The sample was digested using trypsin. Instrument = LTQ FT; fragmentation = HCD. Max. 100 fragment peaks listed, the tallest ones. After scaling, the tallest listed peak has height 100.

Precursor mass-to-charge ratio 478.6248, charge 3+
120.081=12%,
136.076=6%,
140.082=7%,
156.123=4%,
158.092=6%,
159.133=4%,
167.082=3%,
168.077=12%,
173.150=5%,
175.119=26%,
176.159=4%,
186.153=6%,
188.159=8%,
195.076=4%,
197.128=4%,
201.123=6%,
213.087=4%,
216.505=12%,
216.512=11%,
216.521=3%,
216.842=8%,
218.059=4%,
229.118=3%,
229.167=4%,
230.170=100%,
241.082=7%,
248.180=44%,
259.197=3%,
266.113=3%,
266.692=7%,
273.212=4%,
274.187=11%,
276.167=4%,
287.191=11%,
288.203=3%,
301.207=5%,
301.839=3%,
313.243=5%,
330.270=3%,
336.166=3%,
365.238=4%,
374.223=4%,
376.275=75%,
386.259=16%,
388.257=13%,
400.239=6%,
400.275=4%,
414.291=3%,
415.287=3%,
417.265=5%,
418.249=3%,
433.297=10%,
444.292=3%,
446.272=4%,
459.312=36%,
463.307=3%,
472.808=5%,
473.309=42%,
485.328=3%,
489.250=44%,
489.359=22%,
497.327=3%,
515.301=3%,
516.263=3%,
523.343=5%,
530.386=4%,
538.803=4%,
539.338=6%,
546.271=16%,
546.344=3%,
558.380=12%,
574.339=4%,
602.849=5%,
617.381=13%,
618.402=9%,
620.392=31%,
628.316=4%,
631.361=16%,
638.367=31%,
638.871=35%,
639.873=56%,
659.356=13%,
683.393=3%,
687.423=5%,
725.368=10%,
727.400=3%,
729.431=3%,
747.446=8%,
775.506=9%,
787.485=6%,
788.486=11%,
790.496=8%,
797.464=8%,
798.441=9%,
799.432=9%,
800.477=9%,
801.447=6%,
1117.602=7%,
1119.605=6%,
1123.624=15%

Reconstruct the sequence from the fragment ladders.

The 3+ precursor ion, m/z 478.6248, has neutral mass 1432.853 Da.

y series (read from the C-terminus; start 19.018, water plus a proton):
y1 376.275: +357.257 = K(+229.16)
y2 489.359: +113.084 = L/I
y3 618.402: +129.043 = E
y4 747.446: +129.044 = E
Spacing between the final y ion and MH+: 686.41 = a gap of unknown composition

Starting from a proton (1.007), the b series reads from the N-terminus:
b2 459.312: +458.305 = possibly K(+229.16) + T (order not shown)
b3 558.380: +99.068 = V
b4 687.423: +129.043 = E

Together the steps give (458.305 Da)VEEELK[TMT6plex], with each open stretch written as its mass. L stands for leucine or isoleucine, which have the same mass.

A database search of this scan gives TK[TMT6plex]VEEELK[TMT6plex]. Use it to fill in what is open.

TK[TMT6plex] weighs 458.306, for the gap of 458.305.
The whole peptide comes to 1432.854 Da, against 1432.853 measured.

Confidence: 99%
Peaks accounted for:
- 230.170: tag ion
- 376.275: y1
- 459.312: b2
- 489.359: y2
- 558.380: b3
- 618.402: y3
- 799.432: b5-NH3
- 747.446: y4
- 687.423: b4
- 530.386: a3
- 374.223: y4(2+)
- 729.431: y4-H2O